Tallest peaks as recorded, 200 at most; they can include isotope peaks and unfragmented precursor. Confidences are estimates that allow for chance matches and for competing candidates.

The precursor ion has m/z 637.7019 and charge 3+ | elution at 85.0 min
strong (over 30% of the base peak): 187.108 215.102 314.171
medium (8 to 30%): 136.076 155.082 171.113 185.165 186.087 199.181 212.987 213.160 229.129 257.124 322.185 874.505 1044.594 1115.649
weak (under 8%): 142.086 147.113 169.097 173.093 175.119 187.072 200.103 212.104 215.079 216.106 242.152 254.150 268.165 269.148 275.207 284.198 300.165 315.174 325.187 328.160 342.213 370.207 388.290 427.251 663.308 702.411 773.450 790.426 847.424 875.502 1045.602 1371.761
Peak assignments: 147.113 y1, 275.207 y2, 388.290 y3, 702.411 y6, 773.450 y7, 874.505 y8, 1044.594 y10, 1115.649 y11, 1371.761 y15, 215.102 b2, 314.171 b3, 427.251 b4, 187.108 a2, 155.082 TA-H2O internal, 171.113 IG internal, 173.093 TA internal, 185.165 VI-CO internal, 186.087 AN internal, 200.103 AGA internal, 213.160 VI internal, 242.152 IGA internal, 257.124 AAN internal, 284.198 IIG internal, 216.106 b2 isotope, 315.174 b3 isotope, 875.502 y8 isotope, 1045.602 y10 isotope
Putative peptide: DVVIIGAGAAGLTAANELKK
Match confidence: 0.99
Could also be: none
PTMs: none
Formula: C84H147N23O27
Calculated mass: 1910.0837 Da
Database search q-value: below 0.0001
Precursor neutral mass: 1910.084 Da
Order taken from the database: D1-V2, G6-A9, G11-L12, A15-E17

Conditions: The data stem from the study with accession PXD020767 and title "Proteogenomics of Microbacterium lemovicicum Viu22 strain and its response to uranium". Source species: Microbacterium sp. LEw-1055. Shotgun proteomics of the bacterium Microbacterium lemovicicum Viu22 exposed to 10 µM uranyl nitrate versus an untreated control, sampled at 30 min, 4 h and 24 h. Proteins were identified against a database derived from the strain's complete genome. The sample: strain: Viu22. Protease used: trypsin. The mass spectrometer used for acquisition was Q Exactive HF.